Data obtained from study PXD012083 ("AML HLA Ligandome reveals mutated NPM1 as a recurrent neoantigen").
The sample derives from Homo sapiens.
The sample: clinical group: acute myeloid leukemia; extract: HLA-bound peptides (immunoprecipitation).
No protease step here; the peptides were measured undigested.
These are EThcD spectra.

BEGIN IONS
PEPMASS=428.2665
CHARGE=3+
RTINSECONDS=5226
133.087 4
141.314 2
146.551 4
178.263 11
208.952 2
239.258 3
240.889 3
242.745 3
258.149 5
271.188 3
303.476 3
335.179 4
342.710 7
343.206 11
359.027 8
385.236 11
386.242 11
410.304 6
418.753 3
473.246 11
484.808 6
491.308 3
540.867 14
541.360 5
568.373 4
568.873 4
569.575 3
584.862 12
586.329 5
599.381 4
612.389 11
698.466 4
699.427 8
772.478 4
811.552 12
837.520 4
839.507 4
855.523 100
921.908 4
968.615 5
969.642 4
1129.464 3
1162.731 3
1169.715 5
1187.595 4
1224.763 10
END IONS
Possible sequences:
1. SDPRIIRLISL | 0.99
Modified residues: none; Error: +0.6 ppm; Bond coverage: 7 of 10; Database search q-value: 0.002; Species: Homo sapiens; Observed mass: 1281.778 Da; Residues whose order the peaks leave open: S1-D2, P3-R4, I9-S10
Fragment assignments: y(9)++ = 540.867, z(6) = 698.466, z(7) = 811.552, c(4) = 473.246, c(5) = 586.329, c(6) = 699.427, c(7) = 855.523, c(8) = 968.615, c(8)++ = 484.808, c(10)++ = 584.862